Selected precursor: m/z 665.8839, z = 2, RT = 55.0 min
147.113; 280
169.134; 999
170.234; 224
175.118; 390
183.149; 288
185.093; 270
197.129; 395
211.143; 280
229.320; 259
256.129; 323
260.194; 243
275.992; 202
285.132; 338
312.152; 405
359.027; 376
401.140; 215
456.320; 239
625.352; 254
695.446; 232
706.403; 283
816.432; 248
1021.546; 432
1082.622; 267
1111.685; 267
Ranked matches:
* IPVDSIYSPVLK (confidence 0.99)
PTMs: none
Molecular formula: C63H103N13O18
Calculated mass: 1329.7544 Da
Mass error: -0.9 ppm
Intensity explained: 35%
Bonds covered: 6 of 11
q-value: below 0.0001
From protein: DNA-directed RNA polymerase subunit alpha (rpoA, P9WGZ1)
Position in protein: 162-173
Taxon: Mycobacterium tuberculosis
Neutral mass: 1329.753 Da
Annotated peaks:
  147.113 y(1)+
  260.194 y(2)+
  456.320 y(4)+
  706.403 y(6)+
  1021.546 y(9)+
  211.143 b(2)+
  625.352 b(6)+
  183.149 a(2)+
  312.152 PVD internal

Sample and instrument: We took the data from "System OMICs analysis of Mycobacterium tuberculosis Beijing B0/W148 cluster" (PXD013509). The material is from Mycobacterium tuberculosis. Proteogenomic and multi-omics characterisation of Mycobacterium tuberculosis strain RUS_B0, a representative of the Beijing B0/W148 cluster, compared with reference strain H37Rv. Label-free proteomics of cultured cells was combined with genome and RNA-seq data to find expression differences, correct gene start sites and identify new genes; the H37Rv proteome came from a separate dataset. Cleaved with trypsin. Spectra were acquired on Q Exactive.